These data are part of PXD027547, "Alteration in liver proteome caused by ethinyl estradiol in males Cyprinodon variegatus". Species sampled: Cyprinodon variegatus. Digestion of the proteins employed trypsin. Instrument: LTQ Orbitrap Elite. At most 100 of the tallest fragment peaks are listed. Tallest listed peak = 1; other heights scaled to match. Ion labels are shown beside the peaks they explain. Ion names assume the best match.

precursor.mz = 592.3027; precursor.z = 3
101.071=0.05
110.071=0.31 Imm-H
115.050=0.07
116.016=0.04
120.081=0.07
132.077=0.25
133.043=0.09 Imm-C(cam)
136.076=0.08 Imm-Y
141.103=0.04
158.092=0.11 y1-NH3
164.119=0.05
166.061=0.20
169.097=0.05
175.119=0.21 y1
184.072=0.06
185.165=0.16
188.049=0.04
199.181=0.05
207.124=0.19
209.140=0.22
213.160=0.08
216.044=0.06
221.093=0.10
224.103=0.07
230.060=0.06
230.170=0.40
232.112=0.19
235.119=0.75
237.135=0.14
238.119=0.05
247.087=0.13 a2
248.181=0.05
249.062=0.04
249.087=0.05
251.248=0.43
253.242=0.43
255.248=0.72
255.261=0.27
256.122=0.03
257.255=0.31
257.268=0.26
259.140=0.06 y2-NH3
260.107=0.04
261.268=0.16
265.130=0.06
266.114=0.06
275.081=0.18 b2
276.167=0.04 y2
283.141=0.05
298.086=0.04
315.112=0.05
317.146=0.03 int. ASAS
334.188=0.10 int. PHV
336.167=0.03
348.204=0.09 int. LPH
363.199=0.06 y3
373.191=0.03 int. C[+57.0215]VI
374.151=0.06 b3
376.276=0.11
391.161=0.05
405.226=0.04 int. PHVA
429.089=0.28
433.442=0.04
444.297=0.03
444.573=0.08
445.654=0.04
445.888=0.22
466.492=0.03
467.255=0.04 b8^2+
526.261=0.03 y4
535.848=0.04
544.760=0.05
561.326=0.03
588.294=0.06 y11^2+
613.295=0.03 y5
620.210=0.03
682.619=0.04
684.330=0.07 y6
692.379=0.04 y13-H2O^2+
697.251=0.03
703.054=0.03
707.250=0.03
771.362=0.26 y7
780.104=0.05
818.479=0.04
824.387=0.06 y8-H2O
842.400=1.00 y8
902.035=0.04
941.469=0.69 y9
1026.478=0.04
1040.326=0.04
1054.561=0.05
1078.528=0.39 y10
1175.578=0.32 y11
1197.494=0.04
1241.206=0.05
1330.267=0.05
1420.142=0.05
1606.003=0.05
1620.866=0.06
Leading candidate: NC[+57.0215]VILPHVASASYSTR, near certain, 99%
Mods: carbamidomethylation on C2; Calculated monoisotopic mass: 1773.8832 Da; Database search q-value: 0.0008; Protein: Glyoxylate reductase/hydroxypyruvate reductase (A0A3Q2GP95); Location: 317-332